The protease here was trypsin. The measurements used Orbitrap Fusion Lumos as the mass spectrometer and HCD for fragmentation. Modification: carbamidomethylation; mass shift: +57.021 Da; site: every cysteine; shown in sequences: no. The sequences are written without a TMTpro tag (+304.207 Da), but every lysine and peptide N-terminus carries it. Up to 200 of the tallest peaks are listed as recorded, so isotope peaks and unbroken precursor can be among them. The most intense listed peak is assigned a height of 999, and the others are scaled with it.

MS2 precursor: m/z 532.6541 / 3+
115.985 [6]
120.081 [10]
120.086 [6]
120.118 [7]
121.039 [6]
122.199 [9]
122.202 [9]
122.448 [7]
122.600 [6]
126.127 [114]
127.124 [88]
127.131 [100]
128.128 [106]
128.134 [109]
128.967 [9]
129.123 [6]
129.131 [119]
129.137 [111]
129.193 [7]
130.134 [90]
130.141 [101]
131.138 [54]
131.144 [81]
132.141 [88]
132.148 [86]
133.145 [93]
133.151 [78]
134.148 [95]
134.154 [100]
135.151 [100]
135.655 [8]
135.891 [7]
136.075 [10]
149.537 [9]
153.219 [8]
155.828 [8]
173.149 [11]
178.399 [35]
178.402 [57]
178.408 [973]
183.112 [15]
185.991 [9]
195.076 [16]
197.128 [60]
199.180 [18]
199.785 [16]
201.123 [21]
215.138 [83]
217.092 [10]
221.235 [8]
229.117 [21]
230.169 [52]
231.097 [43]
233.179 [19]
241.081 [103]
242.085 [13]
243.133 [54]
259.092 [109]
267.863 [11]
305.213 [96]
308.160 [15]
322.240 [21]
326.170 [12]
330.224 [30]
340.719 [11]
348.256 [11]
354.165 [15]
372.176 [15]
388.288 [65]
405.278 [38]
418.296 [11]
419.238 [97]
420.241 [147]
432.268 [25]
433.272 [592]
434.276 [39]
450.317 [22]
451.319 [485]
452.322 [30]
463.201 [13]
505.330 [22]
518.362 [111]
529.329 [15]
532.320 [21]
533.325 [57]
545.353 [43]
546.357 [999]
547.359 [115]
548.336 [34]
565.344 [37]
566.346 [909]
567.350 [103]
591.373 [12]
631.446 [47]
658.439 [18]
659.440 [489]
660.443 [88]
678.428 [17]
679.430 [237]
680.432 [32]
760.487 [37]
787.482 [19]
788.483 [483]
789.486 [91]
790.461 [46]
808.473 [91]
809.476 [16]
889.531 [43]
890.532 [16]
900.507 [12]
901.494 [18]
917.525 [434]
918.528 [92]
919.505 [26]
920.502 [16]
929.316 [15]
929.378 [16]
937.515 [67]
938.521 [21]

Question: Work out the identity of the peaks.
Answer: 546.357 = b2 | 566.346 = y2 | 433.272 = b1 | 659.440 = b3 | 451.319 = y1 | 788.483 = b4 | 917.525 = b5 | 679.430 = y3 | 129.131 = reporter | 547.359 = b2 iso1 | 126.127 = reporter | 518.362 = a2 | 129.137 = reporter | 128.134 = reporter | 259.092 = int EE | 128.128 = reporter | 567.350 = y2 iso1 | 241.081 = int EE-H2O | 130.141 = reporter | 135.151 = reporter | 134.154 = reporter | 127.131 = reporter | 305.213 = intact tag | 134.148 = reporter | 133.145 = reporter | 918.528 = b5 iso1 | 808.473 = y4 | 789.486 = b4 iso1 | 130.134 = reporter | 127.124 = reporter | 132.141 = reporter | 660.443 = b3 iso1 | 132.148 = reporter | 215.138 = int LE-CO | 131.144 = reporter | 133.151 = reporter | 937.515 = y5 | 243.133 = int LE | 131.138 = reporter | 631.446 = a3 | 790.461 = y4-H2O | 231.097 = int EE-CO | 889.531 = a5 | 434.276 = b1 iso1 | 405.278 = a1 | 760.487 = a4 | 548.336 = y2-H2O | 680.432 = y3 iso1 | 452.322 = y1 iso1 | 919.505 = y5-H2O | 229.117 = int LD | 938.521 = y5 iso1 | 201.123 = int LD-CO | 920.502 = y5-H2O iso1 | 890.532 = a5 iso1 | 809.476 = y4 iso1 | 354.165 = int LEE-H2O | 372.176 = int LEE | 529.329 = b2-NH3 | 242.085 = int EE-H2O iso1 | 900.507 = b5-NH3

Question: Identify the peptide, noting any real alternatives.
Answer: QLLEELDK
Estimated probability: 99%